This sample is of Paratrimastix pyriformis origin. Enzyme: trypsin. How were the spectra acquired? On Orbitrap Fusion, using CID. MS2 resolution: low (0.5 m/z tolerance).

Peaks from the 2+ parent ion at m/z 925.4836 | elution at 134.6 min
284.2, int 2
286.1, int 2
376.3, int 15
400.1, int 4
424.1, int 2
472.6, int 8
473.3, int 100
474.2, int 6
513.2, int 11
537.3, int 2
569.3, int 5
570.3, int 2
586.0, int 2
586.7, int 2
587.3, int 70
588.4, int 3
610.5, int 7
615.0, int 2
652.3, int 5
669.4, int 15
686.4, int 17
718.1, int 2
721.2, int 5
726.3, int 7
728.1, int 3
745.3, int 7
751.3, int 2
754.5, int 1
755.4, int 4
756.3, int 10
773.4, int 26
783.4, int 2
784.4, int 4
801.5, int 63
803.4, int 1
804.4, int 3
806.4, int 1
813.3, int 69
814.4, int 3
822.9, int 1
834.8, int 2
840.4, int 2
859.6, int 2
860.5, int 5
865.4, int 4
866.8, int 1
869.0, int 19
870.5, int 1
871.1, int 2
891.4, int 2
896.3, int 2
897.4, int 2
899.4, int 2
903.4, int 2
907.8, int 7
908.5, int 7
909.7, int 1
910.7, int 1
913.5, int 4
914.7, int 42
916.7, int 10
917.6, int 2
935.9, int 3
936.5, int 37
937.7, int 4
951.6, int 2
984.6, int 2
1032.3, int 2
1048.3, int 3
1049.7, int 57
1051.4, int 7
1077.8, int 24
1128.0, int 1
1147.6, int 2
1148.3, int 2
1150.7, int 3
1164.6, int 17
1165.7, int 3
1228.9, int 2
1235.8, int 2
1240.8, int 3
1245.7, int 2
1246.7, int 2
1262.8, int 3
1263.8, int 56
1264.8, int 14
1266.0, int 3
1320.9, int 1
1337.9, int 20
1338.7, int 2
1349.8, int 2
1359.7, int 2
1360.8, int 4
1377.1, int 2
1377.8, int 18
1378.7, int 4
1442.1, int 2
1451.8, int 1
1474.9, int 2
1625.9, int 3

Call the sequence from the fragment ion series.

Precursor (2+) at m/z 925.4836: neutral mass 1848.953 Da.

In the y series, reading runs from the C-terminus and begins at water plus a proton (19.018):
y1 376.3: +357.3 = K(+229.16)
y2 473.3: +97.0 = P
y3 587.3: +114.0 = N
y4 686.4: +99.1 = V
y5 801.5: +115.1 = D
y6 914.7: +113.2 = L/I
y7 1077.8: +163.1 = Y
y8 1240.8: +163.0 = Y
y9 1337.9: +97.1 = P
Between the last y ion and the whole peptide (MH+): 512.1 = a gap that this step does not resolve

We read the b series from the N-terminus, starting from a proton (1.007):
b? 284.2: +283.2 = maybe P + W; order not shown
b? 513.2: +229.0 = maybe D + N, or Q + T; order not shown
b? 610.5: +97.3 = P
b? 773.4: +162.9 = Y
b? 936.5: +163.1 = Y
b? 1049.7: +113.2 = L/I
b? 1164.6: +114.9 = D
b? 1263.8: +99.2 = V
b? 1377.8: +114.0 = N
Gap between the last b ion and the whole peptide (MH+, less water): 454.1 = maybe K(+229.16) + P; order not shown

Partial sequence: [gap 283.2][gap 229.0]PYYLDVNPK(+229.16). Leu and Ile weigh the same, so both are written L.

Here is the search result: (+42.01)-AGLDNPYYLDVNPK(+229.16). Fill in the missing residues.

- (+42.01)-AGL: calculated 283.153, observed 283.2
- DN: calculated 229.070, observed 229.0
Calculated mass 1848.946 Da; observed 1848.953 Da.

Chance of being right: 0.99
Assigned peaks: 284.2: b3, 376.3: y1, 473.3: y2, 474.2: y2 13C, 513.2: b5, 587.3: y3, 588.4: y3 13C, 610.5: b6, 669.4: y9 2+ or y4-NH3, 686.4: y4, 755.4: b7-H2O, 756.3: b7-NH3, 773.4: b7, 801.5: y5, 869.0: y13 2+, 908.5: a8, 914.7: y6, 916.7: precursor-H2O 2+, 936.5: b8, 937.7: b8 13C, 1049.7: b9, 1077.8: y7, 1164.6: b10, 1165.7: b10 13C, 1240.8: y8, 1263.8: b11, 1264.8: b11 13C, 1337.9: y9, 1338.7: y9 13C, 1359.7: b12-H2O, 1360.8: b12-NH3, 1377.8: b12, 1378.7: b12 13C